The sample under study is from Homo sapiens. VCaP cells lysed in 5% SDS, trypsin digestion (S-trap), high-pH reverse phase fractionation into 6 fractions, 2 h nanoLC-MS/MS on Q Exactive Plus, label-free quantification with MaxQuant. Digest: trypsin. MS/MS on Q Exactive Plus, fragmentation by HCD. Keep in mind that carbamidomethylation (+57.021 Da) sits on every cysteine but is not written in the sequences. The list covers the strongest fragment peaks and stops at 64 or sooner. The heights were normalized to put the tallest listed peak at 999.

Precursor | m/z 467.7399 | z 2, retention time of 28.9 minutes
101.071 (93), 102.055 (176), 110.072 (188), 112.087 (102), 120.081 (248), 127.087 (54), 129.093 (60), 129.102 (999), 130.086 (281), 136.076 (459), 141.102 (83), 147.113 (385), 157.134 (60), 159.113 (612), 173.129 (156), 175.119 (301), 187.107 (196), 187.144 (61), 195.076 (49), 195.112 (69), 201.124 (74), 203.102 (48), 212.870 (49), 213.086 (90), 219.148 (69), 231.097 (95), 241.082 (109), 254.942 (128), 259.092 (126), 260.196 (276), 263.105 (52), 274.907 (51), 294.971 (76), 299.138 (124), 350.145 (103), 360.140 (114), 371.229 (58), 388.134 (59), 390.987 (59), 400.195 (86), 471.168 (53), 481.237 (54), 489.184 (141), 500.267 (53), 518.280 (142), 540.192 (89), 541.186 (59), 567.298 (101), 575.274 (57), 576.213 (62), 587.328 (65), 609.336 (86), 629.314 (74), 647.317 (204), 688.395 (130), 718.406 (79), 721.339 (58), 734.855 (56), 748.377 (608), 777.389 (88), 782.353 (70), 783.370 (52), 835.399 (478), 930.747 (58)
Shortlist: {"VSTEEELK": "99%"}
Mods: none
Molecular formula: C39H67N9O17
Error: -0.3 ppm
Share of listed intensity explained: 52%
Bonds covered: 6 of 7
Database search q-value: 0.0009
Protein's organism: Homo sapiens
Observed mass: 933.465 Da
Order not shown by the fragments: none
Peaks accounted for:
m/z 147.113: y(1)
m/z 260.196: y(2)
m/z 518.280: y(4)
m/z 647.317: y(5)
m/z 748.377: y(6)
m/z 835.399: y(7)
m/z 187.107: b(2)
m/z 129.102: y(1)-18
m/z 130.086: y(1)-17
m/z 371.229: y(3)-18
m/z 500.267: y(4)-18
m/z 629.314: y(5)-18
m/z 159.113: a(2)
m/z 360.140: internal TEE
m/z 388.134: internal EEE
m/z 489.184: internal TEEE
m/z 102.055: imm(E)